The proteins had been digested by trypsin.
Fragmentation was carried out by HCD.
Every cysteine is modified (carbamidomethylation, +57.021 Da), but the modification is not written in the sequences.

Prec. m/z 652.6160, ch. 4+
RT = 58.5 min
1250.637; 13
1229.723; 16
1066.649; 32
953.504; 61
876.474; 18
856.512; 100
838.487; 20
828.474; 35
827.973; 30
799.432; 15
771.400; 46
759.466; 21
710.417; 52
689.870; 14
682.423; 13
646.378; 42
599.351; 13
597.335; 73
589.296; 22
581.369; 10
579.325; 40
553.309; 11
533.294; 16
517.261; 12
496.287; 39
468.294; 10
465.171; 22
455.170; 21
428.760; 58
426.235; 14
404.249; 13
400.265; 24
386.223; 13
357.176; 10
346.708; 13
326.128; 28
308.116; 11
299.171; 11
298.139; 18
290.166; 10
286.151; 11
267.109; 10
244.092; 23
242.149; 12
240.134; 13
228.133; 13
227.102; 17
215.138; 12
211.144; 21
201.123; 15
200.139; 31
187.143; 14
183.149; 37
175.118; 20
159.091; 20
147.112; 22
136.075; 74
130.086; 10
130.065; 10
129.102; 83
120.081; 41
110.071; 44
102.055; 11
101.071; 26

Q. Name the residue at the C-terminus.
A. The residue is lysine (K).

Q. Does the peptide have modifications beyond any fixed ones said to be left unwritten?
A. None to report.

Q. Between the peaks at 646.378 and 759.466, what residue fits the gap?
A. The match is leucine or isoleucine (L/I): gap 113.088, residue mass 113.084.

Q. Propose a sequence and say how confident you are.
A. REPITLQDPEAKYPLPLIEKEK
Chance of being right: 99%

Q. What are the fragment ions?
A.
  147.11 y1
  404.25 y3
  533.29 y4
  646.38 y5
  759.47 y6
  856.51 y7
  428.76 y7 2+
  1066.65 y9
  1229.72 y10
  827.97 y14 2+
  286.15 b2
  496.29 b4
  597.34 b5
  299.17 b5 2+
  710.42 b6
  953.50 b8
  1250.64 b11
  689.87 b12 2+
  771.40 b13 2+
  876.47 b15 2+
  129.10 y1-H2O
  130.09 y1-NH3
  240.13 b4-NH3 2+
  579.33 b5-H2O
  290.17 b5-H2O 2+
  346.71 b6-H2O 2+
  468.29 a4
  682.42 a6
  183.15 int PI-CO
  187.14 int IT-CO
  200.14 int AK
  211.14 int PI
  215.14 int IT
  227.10 int EP
  242.15 int LQ
  244.09 int QD
  298.14 int PEA
  357.18 int LQD
  426.24 int PEAK
  581.37 int PLIEK
  589.30 int PEAKY
  101.07 imm Q
  102.06 imm E
  136.08 imm Y
  828.47 y14 2+ isotope

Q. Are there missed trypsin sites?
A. Yes: after R1, K12 and K20 (3 in all).

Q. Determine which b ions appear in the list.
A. b2, b4, b5, b6, b8, b11, b12, b13 and b15.

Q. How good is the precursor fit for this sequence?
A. Theoretical m/z 652.6153; mass error +1.1 ppm.